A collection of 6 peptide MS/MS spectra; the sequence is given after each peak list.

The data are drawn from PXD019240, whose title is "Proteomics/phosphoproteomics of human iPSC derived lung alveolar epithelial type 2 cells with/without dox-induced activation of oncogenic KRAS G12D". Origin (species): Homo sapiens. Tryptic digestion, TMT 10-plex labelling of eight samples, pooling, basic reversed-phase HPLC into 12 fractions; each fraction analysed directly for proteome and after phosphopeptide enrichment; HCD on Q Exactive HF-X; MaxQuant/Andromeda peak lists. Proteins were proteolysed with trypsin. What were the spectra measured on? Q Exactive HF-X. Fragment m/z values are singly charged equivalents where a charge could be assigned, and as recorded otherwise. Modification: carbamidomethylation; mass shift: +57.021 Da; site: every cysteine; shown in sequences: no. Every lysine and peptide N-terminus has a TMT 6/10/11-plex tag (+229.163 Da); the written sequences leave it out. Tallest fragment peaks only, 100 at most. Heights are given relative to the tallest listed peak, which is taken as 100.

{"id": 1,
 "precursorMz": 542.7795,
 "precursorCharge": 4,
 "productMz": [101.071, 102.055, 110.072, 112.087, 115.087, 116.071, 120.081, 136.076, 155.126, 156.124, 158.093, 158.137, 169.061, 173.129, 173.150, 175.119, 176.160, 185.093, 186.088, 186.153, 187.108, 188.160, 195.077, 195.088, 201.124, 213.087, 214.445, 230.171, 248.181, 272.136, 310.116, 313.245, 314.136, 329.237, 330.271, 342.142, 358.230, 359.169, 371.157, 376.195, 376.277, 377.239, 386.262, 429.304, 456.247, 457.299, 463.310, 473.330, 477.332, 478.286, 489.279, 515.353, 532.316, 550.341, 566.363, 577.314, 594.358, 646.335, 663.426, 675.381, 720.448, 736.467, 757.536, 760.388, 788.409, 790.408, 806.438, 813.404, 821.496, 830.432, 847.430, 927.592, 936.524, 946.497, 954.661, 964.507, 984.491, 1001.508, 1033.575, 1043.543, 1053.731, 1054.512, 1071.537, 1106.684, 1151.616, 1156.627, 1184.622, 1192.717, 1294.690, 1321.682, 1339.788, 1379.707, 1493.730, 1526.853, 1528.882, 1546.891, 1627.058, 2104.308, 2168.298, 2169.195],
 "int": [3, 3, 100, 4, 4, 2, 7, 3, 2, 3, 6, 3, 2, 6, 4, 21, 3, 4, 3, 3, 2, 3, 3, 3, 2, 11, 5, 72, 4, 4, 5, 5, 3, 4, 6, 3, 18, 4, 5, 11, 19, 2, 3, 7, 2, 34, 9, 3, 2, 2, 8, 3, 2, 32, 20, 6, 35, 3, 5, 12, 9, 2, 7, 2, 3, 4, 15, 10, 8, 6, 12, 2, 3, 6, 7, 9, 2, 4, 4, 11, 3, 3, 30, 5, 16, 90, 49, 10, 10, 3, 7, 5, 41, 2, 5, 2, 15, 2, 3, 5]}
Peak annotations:
110.072	H immonium
112.087	R-NH3 immonium
120.081	F immonium
158.093	y1-NH3
175.119	y1
230.171	whole tag
272.136	y2-NH3
310.116	int(HGD)
359.169	y3-NH3
376.195	y3
377.239	b1
489.279	y4
646.335	a3
675.381	y6
790.408	y7
813.404	b4-NH3
830.432	b4
847.430	y8
984.491	y9
1043.543	a7
1054.512	b7-NH3
1071.537	b7
1156.627	a8
1184.622	b8
1321.682	b9
1493.730	b11
Peptide: FCHRPSGLHGDVSLSNR 0.99
PTMs: only the fixed ones; Explained intensity: 52%; Residues the ladder does not order: C2-R4, P5-G7, V12-S13, S15-N16

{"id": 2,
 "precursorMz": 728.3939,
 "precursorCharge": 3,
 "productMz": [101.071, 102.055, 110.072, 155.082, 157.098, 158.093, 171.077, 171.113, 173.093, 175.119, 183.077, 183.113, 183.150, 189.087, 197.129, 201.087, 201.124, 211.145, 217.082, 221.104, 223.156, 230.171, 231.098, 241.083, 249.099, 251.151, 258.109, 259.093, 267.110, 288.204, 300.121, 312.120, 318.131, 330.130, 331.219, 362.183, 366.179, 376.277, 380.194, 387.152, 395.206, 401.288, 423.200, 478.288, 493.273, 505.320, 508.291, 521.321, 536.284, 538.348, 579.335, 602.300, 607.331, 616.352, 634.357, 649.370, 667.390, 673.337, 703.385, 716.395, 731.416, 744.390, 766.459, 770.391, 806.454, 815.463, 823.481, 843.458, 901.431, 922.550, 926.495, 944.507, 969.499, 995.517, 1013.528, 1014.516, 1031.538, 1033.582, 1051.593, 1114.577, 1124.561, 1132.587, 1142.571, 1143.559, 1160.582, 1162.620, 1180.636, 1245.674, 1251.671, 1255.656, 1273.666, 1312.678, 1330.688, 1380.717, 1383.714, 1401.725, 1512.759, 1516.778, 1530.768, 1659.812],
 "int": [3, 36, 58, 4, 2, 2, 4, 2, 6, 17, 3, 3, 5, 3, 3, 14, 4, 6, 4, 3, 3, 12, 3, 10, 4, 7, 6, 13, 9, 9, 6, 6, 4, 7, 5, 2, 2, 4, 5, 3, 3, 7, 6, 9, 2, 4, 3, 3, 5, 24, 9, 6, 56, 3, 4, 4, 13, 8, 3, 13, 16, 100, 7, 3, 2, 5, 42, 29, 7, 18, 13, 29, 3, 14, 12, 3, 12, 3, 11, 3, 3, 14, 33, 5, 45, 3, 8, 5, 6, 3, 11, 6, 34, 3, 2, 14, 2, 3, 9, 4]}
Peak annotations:
101.071	Q immonium
102.055	E immonium
230.171	whole tag
376.277	y1
505.320	y2
602.300	b3
616.352	y3-H2O
634.357	y3
673.337	b4
731.416	y4
770.391	b5
901.431	b6
1014.516	b7
1143.559	b8
Peptide: QEDAPMIEPLVPEEK 0.90
PTMs: only the fixed ones; Explained intensity: 11%; Residues the ladder does not order: Q1-D3, P9-V11

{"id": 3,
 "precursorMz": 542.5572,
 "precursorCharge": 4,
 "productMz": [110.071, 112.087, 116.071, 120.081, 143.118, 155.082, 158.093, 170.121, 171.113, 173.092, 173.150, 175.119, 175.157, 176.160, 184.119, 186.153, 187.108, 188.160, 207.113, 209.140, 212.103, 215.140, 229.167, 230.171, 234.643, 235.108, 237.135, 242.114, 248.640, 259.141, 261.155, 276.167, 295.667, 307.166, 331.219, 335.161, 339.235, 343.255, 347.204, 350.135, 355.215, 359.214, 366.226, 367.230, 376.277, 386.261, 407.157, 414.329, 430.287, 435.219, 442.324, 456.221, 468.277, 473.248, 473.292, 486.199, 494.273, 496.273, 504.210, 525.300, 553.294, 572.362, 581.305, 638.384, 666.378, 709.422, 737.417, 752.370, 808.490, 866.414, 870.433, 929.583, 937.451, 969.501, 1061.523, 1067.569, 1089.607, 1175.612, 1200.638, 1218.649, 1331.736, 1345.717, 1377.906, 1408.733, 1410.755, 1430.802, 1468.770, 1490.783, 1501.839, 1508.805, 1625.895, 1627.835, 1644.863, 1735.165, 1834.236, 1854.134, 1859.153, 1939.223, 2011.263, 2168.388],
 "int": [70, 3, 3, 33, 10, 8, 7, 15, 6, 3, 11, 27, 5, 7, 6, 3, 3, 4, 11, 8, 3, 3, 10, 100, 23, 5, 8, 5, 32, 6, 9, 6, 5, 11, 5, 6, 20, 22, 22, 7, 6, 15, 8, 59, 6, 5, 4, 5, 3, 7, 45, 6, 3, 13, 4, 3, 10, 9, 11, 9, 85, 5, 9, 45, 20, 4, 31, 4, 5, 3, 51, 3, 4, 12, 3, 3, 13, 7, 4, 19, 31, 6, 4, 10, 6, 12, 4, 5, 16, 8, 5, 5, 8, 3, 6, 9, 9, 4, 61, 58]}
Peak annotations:
110.071	H immonium
112.087	R-NH3 immonium
158.093	y1-NH3
175.119	y1
230.171	whole tag
248.640	b2^2
331.219	a1
359.214	b1
456.221	y4-NH3
468.277	a2
473.248	y4
496.273	b2
525.300	a3
553.294	b3
638.384	a4
666.378	b4
709.422	a5
737.417	b5
929.583	y6
1089.607	y7
1200.638	y8-H2O
1218.649	y8
1331.736	y9
1430.802	y10
1501.839	y11
Peptide: EHGIAVLECKVPNSR 0.99
PTMs: only the fixed ones; Explained intensity: 42%; Residues the ladder does not order: K10-V11, P12-S14

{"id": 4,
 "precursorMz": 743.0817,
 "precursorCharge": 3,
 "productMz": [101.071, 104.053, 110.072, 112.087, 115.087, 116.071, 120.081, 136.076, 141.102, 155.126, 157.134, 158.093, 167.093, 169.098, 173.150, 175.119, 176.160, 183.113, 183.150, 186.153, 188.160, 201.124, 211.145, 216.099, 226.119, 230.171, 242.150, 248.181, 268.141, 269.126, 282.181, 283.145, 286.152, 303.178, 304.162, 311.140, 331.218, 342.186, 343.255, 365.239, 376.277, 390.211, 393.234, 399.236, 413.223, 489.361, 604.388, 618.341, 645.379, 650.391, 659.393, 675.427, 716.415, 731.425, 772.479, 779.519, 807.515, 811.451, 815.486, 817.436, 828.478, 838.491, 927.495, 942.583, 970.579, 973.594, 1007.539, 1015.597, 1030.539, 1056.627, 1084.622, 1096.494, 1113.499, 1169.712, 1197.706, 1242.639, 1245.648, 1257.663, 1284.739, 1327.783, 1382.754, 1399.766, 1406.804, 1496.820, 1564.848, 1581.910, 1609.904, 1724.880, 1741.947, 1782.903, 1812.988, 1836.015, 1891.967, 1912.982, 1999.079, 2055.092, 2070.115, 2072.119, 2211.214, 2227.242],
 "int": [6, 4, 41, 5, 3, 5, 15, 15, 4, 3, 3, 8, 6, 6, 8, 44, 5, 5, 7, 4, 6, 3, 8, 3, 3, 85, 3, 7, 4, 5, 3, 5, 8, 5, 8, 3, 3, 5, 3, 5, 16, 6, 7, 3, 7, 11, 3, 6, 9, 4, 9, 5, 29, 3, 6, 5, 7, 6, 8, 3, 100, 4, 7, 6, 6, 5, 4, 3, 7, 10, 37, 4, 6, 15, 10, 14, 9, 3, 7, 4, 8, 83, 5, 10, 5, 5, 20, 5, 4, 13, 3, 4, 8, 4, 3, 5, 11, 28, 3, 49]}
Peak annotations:
101.071	Q immonium
104.053	M immonium
112.087	R-NH3 immonium
136.076	Y immonium
158.093	y1-NH3
175.119	y1
230.171	whole tag
286.152	y2-NH3
303.178	y2
342.186	int(PLM)
365.239	a1
393.234	b1
399.236	y3-NH3
413.223	int(PLMA)
618.341	y5
731.425	y6
779.519	a3
807.515	b3
811.451	y7-NH3
828.478	y7
942.583	a4
970.579	b4
1030.539	y9
1056.627	a5
1084.622	b5
1169.712	a6
1197.706	b6
1257.663	y11
1284.739	b7
1399.766	b8
1496.820	b9
1581.910	a10
1609.904	b10
2227.242	prec
Peptide: YGKYNISDPLMALQR 0.99
PTMs: only the fixed ones; Explained intensity: 57%; Residues the ladder does not order: G2-K3, M11-L13

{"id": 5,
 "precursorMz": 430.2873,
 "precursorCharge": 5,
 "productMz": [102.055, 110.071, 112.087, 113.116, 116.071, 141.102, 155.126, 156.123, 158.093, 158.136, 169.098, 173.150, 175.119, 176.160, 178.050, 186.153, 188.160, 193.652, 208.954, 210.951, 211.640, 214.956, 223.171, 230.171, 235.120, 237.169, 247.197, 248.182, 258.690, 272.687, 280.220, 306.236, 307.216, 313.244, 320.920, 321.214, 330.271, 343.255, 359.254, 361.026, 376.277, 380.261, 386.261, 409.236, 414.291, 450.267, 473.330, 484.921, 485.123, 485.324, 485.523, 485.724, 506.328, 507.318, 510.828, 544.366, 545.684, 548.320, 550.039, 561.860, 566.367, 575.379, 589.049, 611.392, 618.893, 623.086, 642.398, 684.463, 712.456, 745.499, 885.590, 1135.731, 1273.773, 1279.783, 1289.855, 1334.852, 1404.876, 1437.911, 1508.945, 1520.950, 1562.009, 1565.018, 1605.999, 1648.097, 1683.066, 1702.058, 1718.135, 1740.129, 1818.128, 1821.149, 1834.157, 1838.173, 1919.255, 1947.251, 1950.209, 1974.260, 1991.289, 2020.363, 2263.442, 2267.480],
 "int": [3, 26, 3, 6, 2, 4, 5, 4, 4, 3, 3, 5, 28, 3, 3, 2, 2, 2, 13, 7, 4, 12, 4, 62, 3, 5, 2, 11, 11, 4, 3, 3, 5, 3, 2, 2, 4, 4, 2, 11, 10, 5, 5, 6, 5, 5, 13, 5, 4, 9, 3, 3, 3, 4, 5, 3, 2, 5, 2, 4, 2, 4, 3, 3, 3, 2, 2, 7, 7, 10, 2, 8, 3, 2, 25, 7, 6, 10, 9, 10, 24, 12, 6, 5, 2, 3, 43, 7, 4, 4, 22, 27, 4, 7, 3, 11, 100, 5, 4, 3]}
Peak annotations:
230.171	whole tag
237.169	y2^2
359.254	y1-NH3
376.277	y1
473.330	y2
1289.855	y7
Peptide: KAVTVVKFNPK 0.85
PTMs: only the fixed ones; Explained intensity: 15%; Residues the ladder does not order: K1-T4, V5-N9

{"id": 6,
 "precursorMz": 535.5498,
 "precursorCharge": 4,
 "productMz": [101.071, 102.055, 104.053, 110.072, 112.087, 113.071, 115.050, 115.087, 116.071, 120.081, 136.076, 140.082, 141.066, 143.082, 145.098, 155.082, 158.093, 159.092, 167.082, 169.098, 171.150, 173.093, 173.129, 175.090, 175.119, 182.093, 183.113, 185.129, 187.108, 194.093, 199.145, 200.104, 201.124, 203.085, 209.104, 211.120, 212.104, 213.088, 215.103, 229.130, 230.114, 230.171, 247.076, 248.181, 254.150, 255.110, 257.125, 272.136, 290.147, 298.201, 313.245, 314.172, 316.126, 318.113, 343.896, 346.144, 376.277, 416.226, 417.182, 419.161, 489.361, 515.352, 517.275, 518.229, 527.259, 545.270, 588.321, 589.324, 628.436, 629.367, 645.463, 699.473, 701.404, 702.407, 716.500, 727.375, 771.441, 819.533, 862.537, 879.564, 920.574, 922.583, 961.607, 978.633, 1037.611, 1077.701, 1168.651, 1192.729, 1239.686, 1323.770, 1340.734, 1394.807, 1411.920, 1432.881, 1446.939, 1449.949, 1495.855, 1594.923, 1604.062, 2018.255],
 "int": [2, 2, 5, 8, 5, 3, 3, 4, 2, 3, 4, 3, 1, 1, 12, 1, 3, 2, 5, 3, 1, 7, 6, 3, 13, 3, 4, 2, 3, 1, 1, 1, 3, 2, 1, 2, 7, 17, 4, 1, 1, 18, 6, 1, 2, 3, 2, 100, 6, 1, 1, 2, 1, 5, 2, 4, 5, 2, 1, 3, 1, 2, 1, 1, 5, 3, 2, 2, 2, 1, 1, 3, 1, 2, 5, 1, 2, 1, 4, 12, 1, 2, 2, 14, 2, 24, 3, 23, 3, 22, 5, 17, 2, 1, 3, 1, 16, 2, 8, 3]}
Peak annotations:
101.071	Q immonium
102.055	E immonium
104.053	M immonium
112.087	R-NH3 immonium
136.076	Y immonium
158.093	y1-NH3
175.119	y1
230.171	whole tag
416.226	b2
545.270	y4
1594.923	b9
Peptide: EGYERLLKM[Oxidation]QNQR 0.90
PTMs: oxidation on M9; Explained intensity: 11%; Residues the ladder does not order: E1-G2, Y3-M9, Q10-Q12